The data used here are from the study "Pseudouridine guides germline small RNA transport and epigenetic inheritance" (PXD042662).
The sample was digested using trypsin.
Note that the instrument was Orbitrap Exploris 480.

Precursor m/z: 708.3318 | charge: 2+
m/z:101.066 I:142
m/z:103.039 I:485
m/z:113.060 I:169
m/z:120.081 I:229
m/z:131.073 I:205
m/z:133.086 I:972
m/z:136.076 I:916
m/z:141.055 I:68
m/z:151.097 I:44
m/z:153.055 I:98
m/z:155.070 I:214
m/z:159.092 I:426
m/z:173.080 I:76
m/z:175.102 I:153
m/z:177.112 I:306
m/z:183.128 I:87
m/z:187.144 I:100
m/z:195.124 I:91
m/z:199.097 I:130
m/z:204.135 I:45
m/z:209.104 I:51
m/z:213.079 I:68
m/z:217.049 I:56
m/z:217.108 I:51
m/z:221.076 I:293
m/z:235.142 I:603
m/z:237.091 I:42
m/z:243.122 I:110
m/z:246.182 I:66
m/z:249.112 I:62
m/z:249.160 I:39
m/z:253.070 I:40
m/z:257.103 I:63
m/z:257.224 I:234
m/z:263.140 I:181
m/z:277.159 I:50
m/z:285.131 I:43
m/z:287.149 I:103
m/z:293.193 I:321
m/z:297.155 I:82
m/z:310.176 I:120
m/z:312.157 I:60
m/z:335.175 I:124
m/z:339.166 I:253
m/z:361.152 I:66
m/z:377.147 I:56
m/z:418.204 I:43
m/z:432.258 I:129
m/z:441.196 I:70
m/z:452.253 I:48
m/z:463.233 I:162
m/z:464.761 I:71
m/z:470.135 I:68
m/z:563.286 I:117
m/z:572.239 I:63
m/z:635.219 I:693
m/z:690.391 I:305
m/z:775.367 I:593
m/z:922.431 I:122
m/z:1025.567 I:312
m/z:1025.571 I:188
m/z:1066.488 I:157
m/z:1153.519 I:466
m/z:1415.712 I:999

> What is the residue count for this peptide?
The peptide has 13 residues.

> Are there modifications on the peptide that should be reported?
No, none.

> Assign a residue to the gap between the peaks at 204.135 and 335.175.
They sit 131.040 apart, and that matches methionine (M) (residue mass 131.040).

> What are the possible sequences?
VYSGSFPDVEMGK [firm]

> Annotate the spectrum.
120.081 is F immonium, 136.076 is Y immonium, 204.135 is y2, 235.142 is a2, 263.140 is b2, 312.157 is int. PDV, 335.175 is y3, 441.196 is int. PDVE, 563.286 is y5, 572.239 is int. PDVEM, 775.367 is y7, 922.431 is y8, 1066.488 is y10, 1153.519 is y11

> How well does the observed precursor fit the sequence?
From the calculated m/z, 708.3292, an error of +3.7 ppm follows.